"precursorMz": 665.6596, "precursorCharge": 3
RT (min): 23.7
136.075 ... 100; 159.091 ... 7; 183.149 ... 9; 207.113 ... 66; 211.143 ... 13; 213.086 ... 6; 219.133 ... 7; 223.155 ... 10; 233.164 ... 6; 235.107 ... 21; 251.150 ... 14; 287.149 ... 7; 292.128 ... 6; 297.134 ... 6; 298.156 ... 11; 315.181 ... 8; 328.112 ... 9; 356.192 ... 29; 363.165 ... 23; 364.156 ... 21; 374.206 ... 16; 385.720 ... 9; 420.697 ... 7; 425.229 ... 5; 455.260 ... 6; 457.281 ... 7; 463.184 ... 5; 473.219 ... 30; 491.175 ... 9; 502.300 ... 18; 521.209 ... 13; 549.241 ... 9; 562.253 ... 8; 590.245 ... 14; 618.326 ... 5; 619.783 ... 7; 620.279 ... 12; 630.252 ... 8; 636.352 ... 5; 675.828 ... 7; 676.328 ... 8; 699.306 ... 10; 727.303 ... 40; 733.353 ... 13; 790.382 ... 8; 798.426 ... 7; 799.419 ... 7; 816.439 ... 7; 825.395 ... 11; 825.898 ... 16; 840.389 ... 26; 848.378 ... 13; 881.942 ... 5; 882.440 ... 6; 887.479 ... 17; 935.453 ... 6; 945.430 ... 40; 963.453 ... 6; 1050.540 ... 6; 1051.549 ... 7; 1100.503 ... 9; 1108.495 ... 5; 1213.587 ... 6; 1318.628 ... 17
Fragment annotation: 136.08 is immonium Y, 159.09 is immonium W, 183.15 is internal-PL-CO, 207.11 is a2, 211.14 is internal-PL, 213.09 is internal-PD, 219.13 is y2, 223.16 is internal-HI-CO, 235.11 is b2, 251.15 is internal-HI, 292.13 is internal-YQ, 315.18 is internal-WK, 328.11 is internal-PDD, 356.19 is y3, 363.17 is b3, 374.21 is internal-PLY, 455.26 is y4, 473.22 is y8 2+, 491.18 is internal-YPDD, 502.30 is internal-KPLY, 549.24 is b4, 590.25 is internal-PDDYV, 618.33 is y5, 727.30 is internal-PDDYVH, 733.35 is y6, 848.38 is y7, 887.48 is b7, 945.43 is y8, 1050.54 is b8, 1051.55 is b8 isotope, 1108.50 is y9, 1318.63 is y11
Possible sequences:
#1 AYQWKPLYPDDYVHIS 99%
Modifications: none | Calculated monoisotopic mass: 1993.9574 Da | Mass error: -0.2 ppm | Cleavages seen: 12 of 15 | Source protein: ADAMTS-like protein 2 (Adamtsl2, Q7TSK7) | Residues: 129-144 | Precursor neutral mass: 1993.957 Da | Cleavage: one end was not made by the enzyme

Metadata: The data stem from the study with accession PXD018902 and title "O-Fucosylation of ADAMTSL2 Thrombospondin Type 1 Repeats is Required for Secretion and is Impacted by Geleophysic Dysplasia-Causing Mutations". The sample was prepared from Mus musculus. Digestion was done with trypsin. Tandem mass spectra were obtained on Q Exactive by means of HCD fragmentation.